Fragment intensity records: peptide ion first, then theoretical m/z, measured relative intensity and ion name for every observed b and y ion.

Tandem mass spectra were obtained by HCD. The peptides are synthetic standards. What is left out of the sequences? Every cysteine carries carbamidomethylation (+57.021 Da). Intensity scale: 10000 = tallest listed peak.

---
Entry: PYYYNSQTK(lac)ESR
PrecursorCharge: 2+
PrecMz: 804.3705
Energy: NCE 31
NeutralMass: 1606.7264
mz_values: [175.119, 261.123, 262.151, 391.194, 424.187, 511.249, 587.250, 591.310, 609.277, 674.312, 692.357, 717.315, 755.844, 820.416, 907.448, 1021.491, 1184.554, 1347.618, 1510.681]
intensity_values: [2668, 10000, 3467, 1030, 4250, 62, 1516, 577, 132, 163, 1218, 73, 102, 1064, 3042, 3933, 4272, 4026, 689]
assignment: ["y1", "b2", "y2", "y3", "b3", "y8²⁺", "b4", "y4", "b9²⁺", "y10²⁺", "y5", "b11²⁺", "y11²⁺", "y6", "y7", "y8", "y9", "y10", "y11"]

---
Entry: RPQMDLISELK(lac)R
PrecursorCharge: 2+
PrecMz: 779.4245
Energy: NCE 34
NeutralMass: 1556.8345
mz_values: [175.119, 254.161, 375.235, 488.319, 628.287, 701.374, 704.394, 741.371, 817.478, 854.455, 930.562, 941.487, 1045.589, 1070.530, 1176.629, 1183.614, 1304.688, 1383.730, 1401.741]
intensity_values: [10000, 594, 933, 3230, 6040, 520, 681, 1158, 540, 1854, 6572, 872, 1130, 4602, 1116, 3289, 645, 2218, 4822]
assignment: ["y1", "b2", "y2", "y3", "b5", "y11²⁺", "y5", "b6", "y6", "b7", "y7", "b8", "y8", "b9", "y9", "b10", "y10", "b11", "y11"]

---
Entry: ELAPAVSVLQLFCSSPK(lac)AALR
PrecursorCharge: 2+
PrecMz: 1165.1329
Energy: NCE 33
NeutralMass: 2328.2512
mz_values: [175.119, 243.134, 314.171, 359.240, 430.277, 727.446, 814.478, 901.510]
intensity_values: [9785, 5981, 3535, 3538, 4548, 9077, 4355, 10000]
assignment: ["y1", "b2", "b3", "y3", "y4", "y6", "y7", "y8"]

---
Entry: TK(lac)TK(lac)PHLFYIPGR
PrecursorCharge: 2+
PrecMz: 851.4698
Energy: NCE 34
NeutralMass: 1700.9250
mz_values: [175.119, 232.140, 302.171, 329.193, 403.219, 442.277, 501.780, 550.306, 603.335, 605.341, 650.364, 700.888, 752.409, 800.946, 837.446, 865.493, 950.531, 1002.552, 1097.599, 1099.605, 1260.662, 1299.721, 1373.746, 1400.769]
intensity_values: [1683, 192, 3345, 4473, 2439, 1094, 397, 776, 409, 1221, 367, 315, 2893, 259, 627, 1873, 432, 1158, 443, 10000, 682, 690, 397, 1986]
assignment: ["y1", "y2", "b2", "y3", "b3", "y4", "y8²⁺", "y9²⁺", "b4", "y5", "y10²⁺", "y11²⁺", "y6", "y12²⁺", "b6", "y7", "b7", "y8", "b8", "y9", "b9", "y10", "b10", "y11"]

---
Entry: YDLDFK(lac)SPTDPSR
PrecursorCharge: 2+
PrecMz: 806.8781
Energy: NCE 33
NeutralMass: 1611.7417
mz_values: [175.119, 262.151, 279.098, 359.204, 392.182, 474.231, 507.209, 553.777, 575.278, 654.277, 672.331, 759.363, 854.393, 959.479, 1106.548, 1221.575, 1334.659, 1449.686]
intensity_values: [1433, 201, 3103, 10000, 304, 258, 1069, 94, 128, 170, 4009, 6870, 164, 3496, 2390, 1823, 599, 200]
assignment: ["y1", "y2", "b2", "y3", "b3", "y4", "b4", "y9²⁺", "y5", "b5", "y6", "y7", "b6", "y8", "y9", "y10", "y11", "y12"]

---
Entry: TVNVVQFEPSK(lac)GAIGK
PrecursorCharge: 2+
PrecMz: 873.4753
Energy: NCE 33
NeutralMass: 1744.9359
mz_values: [147.113, 201.123, 204.134, 315.166, 317.218, 388.255, 414.235, 415.243, 445.277, 513.303, 645.393, 732.425, 829.478, 958.520, 1105.589, 1233.647, 1332.716, 1431.784, 1545.827]
intensity_values: [1383, 4692, 1807, 9463, 922, 826, 5977, 696, 1949, 660, 1365, 557, 10000, 3066, 4939, 3835, 4087, 498, 751]
assignment: ["y1", "b2", "y2", "b3", "y3", "y4", "b4", "y8²⁺", "y5", "b5", "y6", "y7", "y8", "y9", "y10", "y11", "y12", "y13", "y14"]

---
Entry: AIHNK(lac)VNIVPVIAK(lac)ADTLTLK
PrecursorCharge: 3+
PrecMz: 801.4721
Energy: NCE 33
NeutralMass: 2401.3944
mz_values: [147.113, 185.128, 260.197, 318.677, 322.187, 345.705, 361.245, 368.211, 425.233, 436.230, 474.329, 481.282, 481.775, 516.800, 531.309, 573.342, 575.376, 579.835, 636.346, 671.403, 690.403, 721.430, 735.415, 761.440, 849.458, 961.556, 962.542, 1032.594, 1061.610, 1128.652, 1145.678, 1244.746, 1257.731, 1341.799, 1370.815, 1441.853]
intensity_values: [1155, 927, 802, 461, 688, 256, 1515, 383, 3167, 854, 622, 442, 3408, 334, 382, 299, 1573, 287, 2654, 1343, 1868, 179, 3853, 3789, 8364, 3638, 10000, 5483, 6328, 224, 4253, 784, 854, 9331, 193, 369]
assignment: ["y1", "b2", "y2", "b5²⁺", "b3", "y6²⁺", "y3", "b6²⁺", "b7²⁺", "b4", "y4", "y8²⁺", "b8²⁺", "y9²⁺", "b9²⁺", "y10²⁺", "y5", "b10²⁺", "b5", "y12²⁺", "y6", "b13²⁺", "b6", "y7", "b7", "y8", "b8", "y9", "b9", "b20²⁺", "y10", "y11", "b11", "y12", "b12", "b13"]

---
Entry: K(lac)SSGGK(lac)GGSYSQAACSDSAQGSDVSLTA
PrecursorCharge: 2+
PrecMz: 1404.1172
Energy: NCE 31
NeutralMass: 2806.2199
mz_values: [191.103, 304.187, 375.187, 391.219, 432.209, 489.230, 605.314, 689.346, 692.346, 746.368, 749.368, 803.389, 877.426, 890.421, 1029.937, 1035.495, 1053.485, 1140.517, 1150.522, 1268.575, 1339.612, 1410.650, 1917.813]
intensity_values: [8057, 825, 1720, 1326, 1030, 1588, 673, 10000, 775, 1622, 1263, 1215, 1626, 1912, 749, 1155, 3474, 501, 580, 2068, 3164, 3254, 220]
assignment: ["y2", "y3", "b3", "y4", "b4", "b5", "y6", "b6", "y7", "b7", "y8", "b8", "y9", "b9", "b20²⁺", "y11", "b10", "b11", "y12", "b12", "b13", "b14", "y19"]

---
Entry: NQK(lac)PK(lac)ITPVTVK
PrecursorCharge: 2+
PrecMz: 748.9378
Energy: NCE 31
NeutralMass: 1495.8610
mz_values: [147.113, 243.109, 246.181, 347.229, 443.225, 446.297, 479.303, 527.829, 540.278, 543.350, 627.887, 644.398, 740.394, 757.482, 1054.651, 1254.767]
intensity_values: [7515, 4521, 1205, 1011, 10000, 489, 96, 2134, 2598, 5342, 3486, 1351, 2020, 1575, 9199, 776]
assignment: ["y1", "b2", "y2", "y3", "b3", "y4", "y8²⁺", "y9²⁺", "b4", "y5", "y10²⁺", "y6", "b5", "y7", "y9", "y10"]